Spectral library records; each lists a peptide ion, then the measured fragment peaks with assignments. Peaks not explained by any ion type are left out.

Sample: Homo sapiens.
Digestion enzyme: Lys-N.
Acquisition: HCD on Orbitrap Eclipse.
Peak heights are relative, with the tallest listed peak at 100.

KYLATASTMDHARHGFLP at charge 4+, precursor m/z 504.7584
559.323: 100 = b5-H2O
476.283: 99 = b4
120.081: 88 = imm F
684.826: 56 = y12++
577.332: 56 = b5
405.249: 50 = b3
136.076: 43 = imm Y
648.369: 39 = b6
720.350: 35 = y13++
229.154: 34 = y2
641.308: 31 = y11++
467.749: 30 = y8++
630.357: 25 = b6-H2O
820.899: 24 = b15++
797.441: 23 = y7
596.629: 23 = b16+++
ID confidence: 99%